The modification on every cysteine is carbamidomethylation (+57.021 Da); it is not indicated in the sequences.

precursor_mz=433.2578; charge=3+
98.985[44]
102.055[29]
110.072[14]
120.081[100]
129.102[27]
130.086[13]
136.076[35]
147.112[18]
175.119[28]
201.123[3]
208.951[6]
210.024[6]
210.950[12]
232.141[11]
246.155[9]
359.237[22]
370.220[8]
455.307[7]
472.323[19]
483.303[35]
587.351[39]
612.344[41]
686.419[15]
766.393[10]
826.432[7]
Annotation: y1 = 175.119, y2 = 246.155, y3 = 359.237, y4 = 472.323, y5 = 587.351, y6 = 686.419, b3 = 370.220, b4 = 483.303, b5 = 612.344, b7 = 826.432, b2-NH3²⁺ = 120.081, a4 = 455.307, imm(E) = 102.055
Top hit: RVNLEVDLLAR - 0.70; RVNLEVDLIAR - 0.25
I/L variants: identical fragment masses.
Observed mass: 1296.752 Da

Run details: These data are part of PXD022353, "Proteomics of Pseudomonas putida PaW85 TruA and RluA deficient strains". Sampled organism(s): Pseudomonas putida KT2440. The sample: strain: PaW85 (KT2440 isogenic); material: whole cells; genotype: wild type; medium: M9 glucose + casamino acids; time: mid-log phase. Peptides were generated by digestion with trypsin. Run on LTQ Orbitrap XL.